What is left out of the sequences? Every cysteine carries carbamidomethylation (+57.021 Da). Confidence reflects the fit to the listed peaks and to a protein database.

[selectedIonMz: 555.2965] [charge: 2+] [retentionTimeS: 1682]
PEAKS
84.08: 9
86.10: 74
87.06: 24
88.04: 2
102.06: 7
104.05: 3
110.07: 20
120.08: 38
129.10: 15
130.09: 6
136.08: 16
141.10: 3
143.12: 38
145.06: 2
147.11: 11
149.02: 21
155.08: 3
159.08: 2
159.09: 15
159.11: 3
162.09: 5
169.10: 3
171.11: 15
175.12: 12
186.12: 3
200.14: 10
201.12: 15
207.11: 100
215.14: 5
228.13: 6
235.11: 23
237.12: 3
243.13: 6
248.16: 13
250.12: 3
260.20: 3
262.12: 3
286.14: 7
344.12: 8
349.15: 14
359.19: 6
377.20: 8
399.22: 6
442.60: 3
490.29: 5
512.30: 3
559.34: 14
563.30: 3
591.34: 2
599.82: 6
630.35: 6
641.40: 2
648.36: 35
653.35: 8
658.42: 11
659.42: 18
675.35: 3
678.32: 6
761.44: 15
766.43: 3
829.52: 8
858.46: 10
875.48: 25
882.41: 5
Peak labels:
Imm-K-NH3 84.08
Imm-L/I 86.10
Imm-N 87.06
Imm-E 102.06
Imm-F 120.08
y1-H2O 129.10
y1-NH3 130.09
internal LG-CO 143.12
y1 147.11
internal GT 159.08
internal LG 171.11
internal NL-CO 200.14
a2 207.11
internal TI 215.14
internal NL 228.13
b2 235.11
internal IE 243.13
y2 248.16
internal FN 262.12
b3 349.15
y3-H2O 359.19
y3 377.20
y4 490.29
y5 591.34
y6-H2O 630.35
y6 648.36
y7 761.44
y8-NH3 858.46
y8 875.48
Match: SFNLGTIETK
P(correct): 99%
Formula: C49H80N12O17 | Calculated monoisotopic mass: 1108.5764 Da | Precursor mass error: +1.8 ppm | Matched intensity: 68% | Species: Homo sapiens

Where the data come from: The sample analysed here came from Homo sapiens. Recorded for this sample: run type: fraction series; strain: Hep3B; material: cells; health: hepatocellular carcinoma; method: Q Exactive, data-dependent LC-MS/MS; fraction: fraction 5. The method of fragmentation was HCD.